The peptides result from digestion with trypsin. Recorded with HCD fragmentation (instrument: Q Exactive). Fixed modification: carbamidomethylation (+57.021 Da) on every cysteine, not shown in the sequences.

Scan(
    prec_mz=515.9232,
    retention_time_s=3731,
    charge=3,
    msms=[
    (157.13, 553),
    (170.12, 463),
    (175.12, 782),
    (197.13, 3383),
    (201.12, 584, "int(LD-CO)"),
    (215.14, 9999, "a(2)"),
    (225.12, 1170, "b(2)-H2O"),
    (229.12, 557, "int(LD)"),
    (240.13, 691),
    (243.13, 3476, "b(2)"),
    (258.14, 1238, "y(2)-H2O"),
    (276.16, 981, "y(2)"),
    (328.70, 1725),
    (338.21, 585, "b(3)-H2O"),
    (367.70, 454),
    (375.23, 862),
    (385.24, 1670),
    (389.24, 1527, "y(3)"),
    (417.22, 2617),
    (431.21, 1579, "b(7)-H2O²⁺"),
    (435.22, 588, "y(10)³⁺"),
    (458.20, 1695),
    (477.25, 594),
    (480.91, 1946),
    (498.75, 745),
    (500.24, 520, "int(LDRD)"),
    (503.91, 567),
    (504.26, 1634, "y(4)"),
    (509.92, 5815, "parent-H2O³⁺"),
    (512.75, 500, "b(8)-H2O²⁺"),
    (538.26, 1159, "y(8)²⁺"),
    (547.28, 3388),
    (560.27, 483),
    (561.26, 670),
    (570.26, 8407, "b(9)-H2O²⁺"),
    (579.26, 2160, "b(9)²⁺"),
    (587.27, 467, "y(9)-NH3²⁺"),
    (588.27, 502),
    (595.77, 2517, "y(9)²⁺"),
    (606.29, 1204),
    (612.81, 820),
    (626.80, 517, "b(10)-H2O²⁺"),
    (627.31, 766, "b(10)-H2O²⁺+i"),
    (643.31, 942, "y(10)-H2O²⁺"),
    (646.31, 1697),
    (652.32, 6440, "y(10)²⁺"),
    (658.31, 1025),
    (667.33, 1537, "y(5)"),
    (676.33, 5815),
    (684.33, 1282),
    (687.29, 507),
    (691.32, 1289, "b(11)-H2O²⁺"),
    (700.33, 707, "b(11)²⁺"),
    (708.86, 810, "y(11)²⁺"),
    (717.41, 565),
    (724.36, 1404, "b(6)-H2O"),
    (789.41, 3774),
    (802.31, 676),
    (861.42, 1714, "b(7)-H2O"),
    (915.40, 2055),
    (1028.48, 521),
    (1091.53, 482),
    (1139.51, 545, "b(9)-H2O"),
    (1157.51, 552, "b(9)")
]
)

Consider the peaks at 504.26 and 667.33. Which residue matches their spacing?
The separation is 163.07, consistent with tyrosine (Y) at residue mass 163.06.

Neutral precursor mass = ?
Neutral mass: 1544.748 Da; formula: (m/z − 1.00728) × 3.

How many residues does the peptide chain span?
The peptide is 12 residues long.

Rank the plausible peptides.
1. EILDRDHYDLEK, near certain